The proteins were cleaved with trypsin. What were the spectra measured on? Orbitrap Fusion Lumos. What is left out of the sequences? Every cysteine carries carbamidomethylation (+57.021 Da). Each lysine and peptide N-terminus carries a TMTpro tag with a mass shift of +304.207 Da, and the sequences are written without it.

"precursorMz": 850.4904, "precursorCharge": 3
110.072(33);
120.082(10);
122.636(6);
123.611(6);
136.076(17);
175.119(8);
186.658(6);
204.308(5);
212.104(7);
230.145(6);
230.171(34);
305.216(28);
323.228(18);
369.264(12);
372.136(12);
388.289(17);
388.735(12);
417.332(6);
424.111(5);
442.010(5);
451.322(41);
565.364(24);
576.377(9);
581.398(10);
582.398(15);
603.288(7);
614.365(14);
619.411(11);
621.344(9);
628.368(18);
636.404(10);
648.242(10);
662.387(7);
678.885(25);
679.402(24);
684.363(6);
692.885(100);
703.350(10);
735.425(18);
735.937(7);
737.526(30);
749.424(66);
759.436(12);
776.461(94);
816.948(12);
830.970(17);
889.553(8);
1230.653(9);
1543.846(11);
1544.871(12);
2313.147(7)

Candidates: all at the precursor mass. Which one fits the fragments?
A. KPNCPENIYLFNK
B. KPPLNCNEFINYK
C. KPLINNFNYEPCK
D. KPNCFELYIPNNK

KPNCFELYIPNNK (D). Match counts for b and y ions: 4 for A, 3 for B, 3 for C and 12 for D.

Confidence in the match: near certain
Fragment assignments: imm(F) at 120.08 | imm(Y) at 136.08 | internal PN at 212.10 | tag ion at 305.22 | b1++ at 369.26 | internal PNC at 372.14 | y4++ at 388.74 | y1 at 451.32 | y2 at 565.36 | b5++ at 628.37 | y3-NH3 at 662.39 | y3 at 679.40 | b6-NH3++ at 684.36 | b6++ at 692.89 | b1 at 737.53 | b7++ at 749.42 | y4-NH3 at 759.44 | y4 at 776.46 | b8++ at 830.97 | y5 at 889.55